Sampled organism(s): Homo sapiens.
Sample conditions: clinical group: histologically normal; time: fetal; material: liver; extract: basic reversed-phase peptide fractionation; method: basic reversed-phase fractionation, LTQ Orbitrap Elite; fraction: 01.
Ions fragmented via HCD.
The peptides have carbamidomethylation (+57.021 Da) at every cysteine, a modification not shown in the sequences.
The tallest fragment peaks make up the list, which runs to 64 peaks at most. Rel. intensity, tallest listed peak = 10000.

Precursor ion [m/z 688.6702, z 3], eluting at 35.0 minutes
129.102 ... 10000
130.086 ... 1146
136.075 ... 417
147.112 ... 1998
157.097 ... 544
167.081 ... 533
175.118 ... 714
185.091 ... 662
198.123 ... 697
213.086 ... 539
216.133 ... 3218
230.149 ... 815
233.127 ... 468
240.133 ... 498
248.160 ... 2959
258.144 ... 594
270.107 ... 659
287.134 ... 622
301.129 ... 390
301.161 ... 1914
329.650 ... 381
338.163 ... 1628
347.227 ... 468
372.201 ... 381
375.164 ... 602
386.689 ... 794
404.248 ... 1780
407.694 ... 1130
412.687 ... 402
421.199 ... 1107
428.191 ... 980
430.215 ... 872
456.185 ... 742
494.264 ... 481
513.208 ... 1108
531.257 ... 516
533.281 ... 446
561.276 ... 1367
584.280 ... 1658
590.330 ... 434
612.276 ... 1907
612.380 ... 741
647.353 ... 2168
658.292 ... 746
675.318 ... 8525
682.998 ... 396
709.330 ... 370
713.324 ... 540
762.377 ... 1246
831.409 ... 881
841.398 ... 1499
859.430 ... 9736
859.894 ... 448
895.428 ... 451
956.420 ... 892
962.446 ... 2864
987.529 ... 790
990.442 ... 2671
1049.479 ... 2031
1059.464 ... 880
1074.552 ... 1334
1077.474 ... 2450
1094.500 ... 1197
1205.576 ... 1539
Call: SGRPYNPSMSKPDGWGVTK - 99%
Formula: C90H138N26O28S | Monoisotopic mass: 2062.9895 Da | Protein: Betaine--homocysteine S-methyltransferase 1 (BHMT, Q93088) | Order not fixed by the main ion series: S1-R3, P4-Y5, S8-M9
Peak identities: 129.10 is y1-H2O, 859.43 is y8, 675.32 is b6, 216.13 is internal SK, 248.16 is y2, 962.45 is a9, 990.44 is b9, 1077.47 is b10, 647.35 is y6, 1049.48 is a10, 147.11 is y1, 301.16 is b3, 612.28 is internal PDGWGV, 404.25 is y4, 338.16 is b6^2, 1205.58 is b11, 841.40 is b8-H2O, 561.28 is b5, 1074.55 is y10, 762.38 is y7, 130.09 is y1-NH3, 513.21 is internal PDGWG, 421.20 is b8-H2O^2, 1059.46 is b10-H2O, 430.22 is y8^2, 230.15 is y2-H2O, 386.69 is b7^2, 987.53 is y9, 658.29 is b6-NH3, 456.19 is internal PDGW, 198.12 is internal SK-H2O, 185.09 is internal PS, 270.11 is internal PDG, 375.16 is internal PYN, 258.14 is internal GVT, 157.10 is internal GV, 213.09 is internal PD, 167.08 is internal PS-H2O, 531.26 is internal PSMSK, 240.13 is internal GVT-H2O, 494.26 is y9^2, 347.23 is y3, 533.28 is a5, 590.33 is y5, 136.08 is imm Y, 683.00 is parent-NH3^3, 301.13 is internal GWG, 329.65 is b6-NH3^2, 709.33 is b13^2